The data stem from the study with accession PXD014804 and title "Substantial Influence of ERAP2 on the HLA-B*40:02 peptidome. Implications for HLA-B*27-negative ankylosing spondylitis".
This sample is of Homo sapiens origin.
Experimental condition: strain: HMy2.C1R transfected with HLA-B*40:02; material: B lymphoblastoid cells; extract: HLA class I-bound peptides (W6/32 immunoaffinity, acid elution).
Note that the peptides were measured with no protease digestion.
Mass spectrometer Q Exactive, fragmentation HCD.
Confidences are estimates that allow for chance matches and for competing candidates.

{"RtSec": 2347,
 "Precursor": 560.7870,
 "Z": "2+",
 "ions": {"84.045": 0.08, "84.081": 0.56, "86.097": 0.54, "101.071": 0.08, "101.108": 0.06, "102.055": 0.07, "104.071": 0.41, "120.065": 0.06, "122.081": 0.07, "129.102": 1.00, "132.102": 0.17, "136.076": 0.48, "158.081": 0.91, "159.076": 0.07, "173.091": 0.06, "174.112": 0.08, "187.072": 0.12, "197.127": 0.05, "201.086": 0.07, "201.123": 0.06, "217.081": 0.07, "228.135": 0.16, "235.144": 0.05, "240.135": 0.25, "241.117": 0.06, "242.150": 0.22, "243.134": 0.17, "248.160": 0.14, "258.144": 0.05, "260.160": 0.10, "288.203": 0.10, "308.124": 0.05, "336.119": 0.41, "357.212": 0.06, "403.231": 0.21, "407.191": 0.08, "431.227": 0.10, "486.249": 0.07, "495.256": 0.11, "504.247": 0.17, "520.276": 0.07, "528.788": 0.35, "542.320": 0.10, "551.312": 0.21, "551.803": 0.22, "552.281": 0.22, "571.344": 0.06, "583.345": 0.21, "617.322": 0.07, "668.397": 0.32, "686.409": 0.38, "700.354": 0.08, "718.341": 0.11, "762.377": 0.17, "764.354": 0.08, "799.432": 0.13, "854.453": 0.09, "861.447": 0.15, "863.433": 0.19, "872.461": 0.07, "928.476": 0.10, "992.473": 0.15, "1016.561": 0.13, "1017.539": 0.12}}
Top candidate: KEVM(ox)VDDRL (almost certain, 99%)
Modifications: oxidation on M4 | Theoretical neutral mass: 1119.5594 Da | Intensity explained: 33% | From protein: Ras-related protein Rab-7a (RAB7A, P51149) | Position in protein: 48-56 | Species: Homo sapiens | Observed mass: 1119.559 Da
Peaks accounted for: 84.05 [immonium E-H2O], 84.08 [immonium K-NH3], 86.10 [immonium L/I], 101.11 [a1], 102.06 [immonium E], 132.10 [y1], 240.14 [b2-H2O], 241.12 [b2-NH3], 258.14 [b2], 288.20 [y2], 357.21 [b3], 403.23 [y3], 504.25 [b4], 528.79 [precursor-CH4SO²⁺], 552.28 [precursor-NH3²⁺], 617.32 [y5], 718.34 [b6], 764.35 [y6], 799.43 [y7-CH4SO], 863.43 [y7], 928.48 [y8-CH4SO], 992.47 [y8]